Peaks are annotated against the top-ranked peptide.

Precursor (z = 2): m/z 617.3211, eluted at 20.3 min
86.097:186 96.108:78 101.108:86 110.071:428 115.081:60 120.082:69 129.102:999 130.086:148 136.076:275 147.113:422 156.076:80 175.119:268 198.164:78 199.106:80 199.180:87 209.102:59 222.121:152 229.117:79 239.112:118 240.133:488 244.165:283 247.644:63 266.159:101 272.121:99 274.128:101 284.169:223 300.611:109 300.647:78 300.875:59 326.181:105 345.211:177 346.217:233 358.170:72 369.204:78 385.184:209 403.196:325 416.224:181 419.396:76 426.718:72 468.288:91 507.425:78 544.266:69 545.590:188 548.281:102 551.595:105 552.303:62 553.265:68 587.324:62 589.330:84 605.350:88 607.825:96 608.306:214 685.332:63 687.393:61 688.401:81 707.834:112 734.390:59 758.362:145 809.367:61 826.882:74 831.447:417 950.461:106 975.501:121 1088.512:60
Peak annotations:
y1-18 129.102
b2 240.133
imm. H 110.071
y1 147.113
y7 831.447
b3 403.196
imm. Y 136.076
y2 284.169
prec-18^2 608.306
b3-18 385.184
imm. L/I 86.097
y7^2 416.224
b2-18 222.121
y1-17 130.086
b8 950.461
PEHAI internal 548.281
y2-18 266.159
y4 468.288
y5 605.350
imm. K 101.108
b9^2 544.266
HA internal 209.102
y6 734.390
Possible sequences:
  (pyro)-QKYPEHAIHK (99%)
Mods: cyclisation to pyroglutamate on the N-terminus; Chemical formula: C57H84N16O15; Bond coverage: 7 of 9; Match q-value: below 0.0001; Source protein: DNA replication licensing factor MCM5 (MCM5, P33992); Organism: Homo sapiens; Residues the ladder does not order: Q1-K2, A7-I8

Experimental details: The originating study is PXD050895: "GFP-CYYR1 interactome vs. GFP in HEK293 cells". The sample analysed here came from Homo sapiens. Recorded for this sample: strain: HEK293; material: cell lysate; extract: GFP-Trap affinity pull-down. For digestion, trypsin was used. Acquisition: HCD on Q Exactive HF-X.